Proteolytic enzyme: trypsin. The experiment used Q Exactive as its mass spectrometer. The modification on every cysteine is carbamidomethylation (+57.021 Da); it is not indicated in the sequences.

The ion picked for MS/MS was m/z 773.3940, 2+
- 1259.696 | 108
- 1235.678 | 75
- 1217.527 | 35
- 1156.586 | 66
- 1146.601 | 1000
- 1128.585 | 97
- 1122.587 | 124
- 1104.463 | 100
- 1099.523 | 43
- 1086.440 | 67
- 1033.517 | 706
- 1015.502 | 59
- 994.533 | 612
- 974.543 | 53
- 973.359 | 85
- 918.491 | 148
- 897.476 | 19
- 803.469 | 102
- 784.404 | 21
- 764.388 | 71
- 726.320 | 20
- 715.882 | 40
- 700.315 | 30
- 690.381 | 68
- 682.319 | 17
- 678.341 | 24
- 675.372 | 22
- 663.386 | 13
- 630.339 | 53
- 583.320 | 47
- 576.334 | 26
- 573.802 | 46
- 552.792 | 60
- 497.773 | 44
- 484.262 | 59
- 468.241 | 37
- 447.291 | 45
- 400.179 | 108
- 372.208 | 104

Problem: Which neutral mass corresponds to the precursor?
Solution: With 1.00728 as the proton mass, (m/z − 1.00728) × 2 = 1544.773 Da.

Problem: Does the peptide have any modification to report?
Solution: The answer is no.

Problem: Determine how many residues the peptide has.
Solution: 14 residues in total.

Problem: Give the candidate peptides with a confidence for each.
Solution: DGNILDDLNEATKK
Estimated confidence: 99%
Could also be: none close

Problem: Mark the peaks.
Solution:
  1146.601 y10+
  1033.517 y9+
  918.491 y8+
  1259.696 y11+
  400.179 b4+
  803.469 y7+
  1128.585 y10-H2O+
  764.388 parent-H2O++
  690.381 y6+
  1015.502 y9-H2O+
  630.339 y11++
  573.802 y10++
  447.291 y4+
  715.882 y13++
  576.334 y5+

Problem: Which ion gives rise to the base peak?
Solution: m/z 1146.601 is labelled y10+, which refers to the last 10 residues (LDDLNEATKK), charge 1+.

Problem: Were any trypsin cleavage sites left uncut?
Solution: Uncut after K13; total 1.

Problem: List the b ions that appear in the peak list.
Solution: b4.

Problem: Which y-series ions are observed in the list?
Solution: y4, y5, y6, y7, y8, y9, y10, y11 and y13.